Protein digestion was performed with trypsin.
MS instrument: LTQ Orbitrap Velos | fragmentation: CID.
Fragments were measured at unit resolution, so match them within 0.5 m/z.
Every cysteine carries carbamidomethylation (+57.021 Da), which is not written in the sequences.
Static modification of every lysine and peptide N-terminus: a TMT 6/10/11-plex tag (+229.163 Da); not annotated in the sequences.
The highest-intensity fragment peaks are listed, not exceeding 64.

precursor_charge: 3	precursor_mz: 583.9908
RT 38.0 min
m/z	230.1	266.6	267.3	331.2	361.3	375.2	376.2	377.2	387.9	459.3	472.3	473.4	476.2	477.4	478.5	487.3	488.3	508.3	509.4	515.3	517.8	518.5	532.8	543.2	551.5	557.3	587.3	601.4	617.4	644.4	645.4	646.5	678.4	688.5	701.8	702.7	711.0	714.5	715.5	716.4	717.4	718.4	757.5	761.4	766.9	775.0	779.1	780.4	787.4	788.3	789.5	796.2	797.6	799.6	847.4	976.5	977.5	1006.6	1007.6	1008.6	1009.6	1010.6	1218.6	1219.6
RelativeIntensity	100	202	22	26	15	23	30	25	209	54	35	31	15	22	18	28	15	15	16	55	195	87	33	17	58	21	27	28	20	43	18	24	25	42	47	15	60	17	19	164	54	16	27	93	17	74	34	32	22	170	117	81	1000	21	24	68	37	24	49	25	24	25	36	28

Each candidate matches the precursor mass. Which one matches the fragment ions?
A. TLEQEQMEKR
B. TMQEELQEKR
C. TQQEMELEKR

Option C, TQQEMELEKR. Count of matched b and y ions: 6 for A, 7 for B and 14 for C.

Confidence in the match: 0.99
Peak annotations:
mz,ion
266.6,y2++
387.9,y4++
517.8,y6++
646.5,y8++
459.3,b2
230.1,b2++
587.3,b3
716.4,b4
847.4,b5
976.5,b6
1218.6,b8
788.3,b9++
644.4,y3-NH3
757.5,y4-NH3
645.4,y3-NH3 13C
717.4,b4 13C
977.5,b6 13C
1219.6,b8 13C